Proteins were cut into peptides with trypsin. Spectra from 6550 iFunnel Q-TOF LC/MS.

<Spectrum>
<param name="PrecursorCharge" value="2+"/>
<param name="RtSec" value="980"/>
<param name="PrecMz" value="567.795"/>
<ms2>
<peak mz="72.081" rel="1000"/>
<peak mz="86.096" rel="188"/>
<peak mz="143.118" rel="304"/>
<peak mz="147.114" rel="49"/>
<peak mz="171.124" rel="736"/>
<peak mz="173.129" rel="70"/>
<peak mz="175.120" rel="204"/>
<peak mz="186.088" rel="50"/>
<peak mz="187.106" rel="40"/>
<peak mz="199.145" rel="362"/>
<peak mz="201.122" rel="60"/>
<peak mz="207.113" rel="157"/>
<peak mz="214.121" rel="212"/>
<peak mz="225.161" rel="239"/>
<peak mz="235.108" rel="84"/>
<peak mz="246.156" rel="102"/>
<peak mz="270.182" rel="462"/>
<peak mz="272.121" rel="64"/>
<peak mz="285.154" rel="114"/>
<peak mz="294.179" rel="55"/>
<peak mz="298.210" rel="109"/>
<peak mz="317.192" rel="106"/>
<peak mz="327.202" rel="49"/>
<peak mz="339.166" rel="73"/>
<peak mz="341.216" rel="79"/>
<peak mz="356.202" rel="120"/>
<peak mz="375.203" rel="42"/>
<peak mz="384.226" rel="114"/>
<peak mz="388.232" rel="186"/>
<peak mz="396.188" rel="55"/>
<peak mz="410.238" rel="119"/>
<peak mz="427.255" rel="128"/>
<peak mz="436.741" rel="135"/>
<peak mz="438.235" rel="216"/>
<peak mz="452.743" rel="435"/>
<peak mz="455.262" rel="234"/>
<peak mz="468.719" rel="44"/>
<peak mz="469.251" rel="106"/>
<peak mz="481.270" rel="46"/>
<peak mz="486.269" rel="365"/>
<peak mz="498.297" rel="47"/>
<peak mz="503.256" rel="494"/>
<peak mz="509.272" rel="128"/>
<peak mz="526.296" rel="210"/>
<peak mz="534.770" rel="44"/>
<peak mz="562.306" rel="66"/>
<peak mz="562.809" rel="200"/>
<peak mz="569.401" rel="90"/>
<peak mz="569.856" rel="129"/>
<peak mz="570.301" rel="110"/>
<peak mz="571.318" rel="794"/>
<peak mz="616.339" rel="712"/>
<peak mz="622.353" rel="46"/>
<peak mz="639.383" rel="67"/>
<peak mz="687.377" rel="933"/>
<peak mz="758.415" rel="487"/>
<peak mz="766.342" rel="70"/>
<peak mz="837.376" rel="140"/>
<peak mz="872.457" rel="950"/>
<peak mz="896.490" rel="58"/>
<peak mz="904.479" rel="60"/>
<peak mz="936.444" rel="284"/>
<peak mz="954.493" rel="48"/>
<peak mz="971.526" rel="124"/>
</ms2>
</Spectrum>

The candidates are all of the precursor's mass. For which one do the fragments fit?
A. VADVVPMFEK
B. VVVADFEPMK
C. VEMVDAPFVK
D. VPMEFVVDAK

The answer is B. Counting the matched b and y ions gives 1 for A, 8 for B, 1 for C and 1 for D.

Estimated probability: 98%
Annotation: 72.08: Imm-V, 199.15: b2, 936.44: y8, 837.38: y7, 298.21: b3, 766.34: y6, 147.11: y1, 468.72: y8^2+, 375.20: y3